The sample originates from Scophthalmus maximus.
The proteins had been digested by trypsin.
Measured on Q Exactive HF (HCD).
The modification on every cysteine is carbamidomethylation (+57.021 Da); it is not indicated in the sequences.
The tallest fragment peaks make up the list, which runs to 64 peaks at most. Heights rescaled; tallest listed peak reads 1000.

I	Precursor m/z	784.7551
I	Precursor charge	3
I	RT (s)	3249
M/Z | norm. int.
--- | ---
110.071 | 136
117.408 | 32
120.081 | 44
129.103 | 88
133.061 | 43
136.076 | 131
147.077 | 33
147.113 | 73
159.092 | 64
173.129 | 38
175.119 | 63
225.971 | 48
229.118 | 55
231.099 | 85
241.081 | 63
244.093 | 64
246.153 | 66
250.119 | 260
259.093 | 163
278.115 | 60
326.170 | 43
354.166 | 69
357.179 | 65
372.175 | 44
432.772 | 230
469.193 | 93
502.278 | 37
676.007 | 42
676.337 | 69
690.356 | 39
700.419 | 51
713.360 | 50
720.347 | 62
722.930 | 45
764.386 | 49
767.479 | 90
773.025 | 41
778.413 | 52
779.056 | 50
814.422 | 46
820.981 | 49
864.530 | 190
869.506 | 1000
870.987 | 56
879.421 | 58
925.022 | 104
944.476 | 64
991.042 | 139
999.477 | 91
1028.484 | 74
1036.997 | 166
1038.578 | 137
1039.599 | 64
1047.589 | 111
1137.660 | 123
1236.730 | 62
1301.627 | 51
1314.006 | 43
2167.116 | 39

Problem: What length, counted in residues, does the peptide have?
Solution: Length: 22 residues.

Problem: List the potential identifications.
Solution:
1) EELDQPPVAHVVSSPPVSLPVR - 99%

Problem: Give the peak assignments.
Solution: immonium H = 110.071; y1 = 175.119; internal-LD = 229.118; a2 = 231.099; b2-H2O = 241.081; internal-DQ = 244.093; b2 = 259.093; b3-H2O = 354.166; internal-LDQ = 357.179; b3 = 372.175; y8++ = 432.772; b4-H2O = 469.193; internal-PPVAH = 502.278; y7 = 767.479; y16++ = 820.981; y8 = 864.530; y17++ = 869.506; y18-NH3++ = 925.022; y19++ = 991.042; y10 = 1038.578; y20++ = 1047.589; y11 = 1137.660; y12 = 1236.730